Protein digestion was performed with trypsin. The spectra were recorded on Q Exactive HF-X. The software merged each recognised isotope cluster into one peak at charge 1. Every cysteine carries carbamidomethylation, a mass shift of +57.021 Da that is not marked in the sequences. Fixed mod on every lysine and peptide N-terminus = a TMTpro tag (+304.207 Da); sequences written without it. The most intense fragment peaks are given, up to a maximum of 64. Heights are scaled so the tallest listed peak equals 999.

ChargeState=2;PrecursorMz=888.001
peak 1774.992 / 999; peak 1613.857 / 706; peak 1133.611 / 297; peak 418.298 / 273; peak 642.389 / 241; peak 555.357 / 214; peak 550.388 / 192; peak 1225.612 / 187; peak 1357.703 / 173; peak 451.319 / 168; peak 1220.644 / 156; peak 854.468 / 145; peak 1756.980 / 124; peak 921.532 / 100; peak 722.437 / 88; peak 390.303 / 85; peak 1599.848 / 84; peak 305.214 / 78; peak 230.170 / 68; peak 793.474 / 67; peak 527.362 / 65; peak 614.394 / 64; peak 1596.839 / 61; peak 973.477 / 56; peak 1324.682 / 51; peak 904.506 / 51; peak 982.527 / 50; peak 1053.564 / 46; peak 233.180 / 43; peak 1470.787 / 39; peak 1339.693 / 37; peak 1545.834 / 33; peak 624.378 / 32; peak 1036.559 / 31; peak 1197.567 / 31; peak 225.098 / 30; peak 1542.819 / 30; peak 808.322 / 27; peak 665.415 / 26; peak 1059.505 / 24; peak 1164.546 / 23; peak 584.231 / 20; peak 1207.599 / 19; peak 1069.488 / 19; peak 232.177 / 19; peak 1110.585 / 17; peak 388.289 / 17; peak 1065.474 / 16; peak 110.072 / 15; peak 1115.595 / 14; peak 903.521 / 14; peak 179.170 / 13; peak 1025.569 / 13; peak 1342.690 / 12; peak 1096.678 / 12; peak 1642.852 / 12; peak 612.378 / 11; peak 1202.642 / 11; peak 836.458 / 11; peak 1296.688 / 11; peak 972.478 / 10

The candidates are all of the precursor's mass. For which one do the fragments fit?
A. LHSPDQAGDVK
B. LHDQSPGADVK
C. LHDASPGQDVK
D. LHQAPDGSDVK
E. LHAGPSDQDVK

Option A. The b and y ion matches total 19 for A, 12 for B, 12 for C, 10 for D and 12 for E.

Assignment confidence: very high
Fragment ions:
110.072,immonium H
225.098,internal HS
305.214,cleaved tag
390.303,a1
418.298,b1
451.319,y1
527.362,a2
550.388,y2
555.357,b2
584.231,internal PDQAGD
614.394,a3
624.378,b3-H2O
642.389,b3
665.415,y3
722.437,y4
793.474,y5
836.458,b5-H2O
854.468,b5
903.521,y6-H2O
904.506,y6-NH3
921.532,y6
982.527,b6
1025.569,a7
1036.559,y7
1053.564,b7
1110.585,b8
1115.595,y8-H2O
1133.611,y8
1202.642,y9-H2O
1207.599,b9-H2O
1220.644,y9
1225.612,b9
1296.688,a10
1324.682,b10
1339.693,y10-H2O
1357.703,y10
1774.992,p